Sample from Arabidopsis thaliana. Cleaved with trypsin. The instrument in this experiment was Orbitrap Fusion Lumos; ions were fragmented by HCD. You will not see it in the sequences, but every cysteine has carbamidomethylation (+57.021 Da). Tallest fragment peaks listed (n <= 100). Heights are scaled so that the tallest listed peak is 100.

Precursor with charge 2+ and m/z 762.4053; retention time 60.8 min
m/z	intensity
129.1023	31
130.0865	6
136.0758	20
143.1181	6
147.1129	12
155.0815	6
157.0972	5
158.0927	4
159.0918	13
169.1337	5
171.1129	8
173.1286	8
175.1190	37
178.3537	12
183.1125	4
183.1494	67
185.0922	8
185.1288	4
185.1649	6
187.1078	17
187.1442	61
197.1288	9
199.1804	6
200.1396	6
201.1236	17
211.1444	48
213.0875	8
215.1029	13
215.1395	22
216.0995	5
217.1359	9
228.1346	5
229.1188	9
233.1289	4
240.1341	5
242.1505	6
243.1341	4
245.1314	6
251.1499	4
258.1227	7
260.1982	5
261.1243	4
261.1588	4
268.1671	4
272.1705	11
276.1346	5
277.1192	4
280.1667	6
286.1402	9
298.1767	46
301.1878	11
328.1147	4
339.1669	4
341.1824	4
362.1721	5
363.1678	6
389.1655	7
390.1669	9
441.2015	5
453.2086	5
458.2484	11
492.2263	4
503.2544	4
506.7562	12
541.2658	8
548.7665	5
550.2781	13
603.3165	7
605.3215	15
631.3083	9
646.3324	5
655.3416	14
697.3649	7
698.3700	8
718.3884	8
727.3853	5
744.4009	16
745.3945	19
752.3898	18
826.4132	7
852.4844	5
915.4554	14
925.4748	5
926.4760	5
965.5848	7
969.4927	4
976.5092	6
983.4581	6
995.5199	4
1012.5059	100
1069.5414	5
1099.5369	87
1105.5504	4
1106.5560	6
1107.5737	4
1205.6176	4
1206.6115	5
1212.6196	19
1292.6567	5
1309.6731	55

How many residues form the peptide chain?
Residue count: 12.

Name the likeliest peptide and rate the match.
{"TIPLSPYFFWPR": 0.99}

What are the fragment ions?
y1: 175.1190
y2: 272.1705
y3: 458.2484
y4: 605.3215
y5: 752.3898
y6: 915.4554
y7: 1012.5059
y7^2: 506.7562
y8: 1099.5369
y8^2: 550.2781
y9: 1212.6196
y10: 1309.6731
y10^2: 655.3416
b2: 215.1395
y1-NH3: 158.0927
y8-H2O^2: 541.2658
y10-NH3: 1292.6567
y10-H2O^2: 646.3324
b2-H2O: 197.1288
a2: 187.1442
internal SP-CO: 157.0972
internal LS-CO: 173.1286
internal LS-H2O: 183.1125
internal IP-CO: 183.1494
internal SP: 185.0922
internal LS: 201.1236
internal IP: 211.1444
internal PY-CO: 233.1289
internal PY: 261.1243
internal PLS-H2O: 280.1667
internal PLS: 298.1767
immonium Y: 136.0758
immonium W: 159.0918

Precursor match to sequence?
m/z calculated: 762.4059. Resulting error: -0.8 ppm.

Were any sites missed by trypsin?
It has none.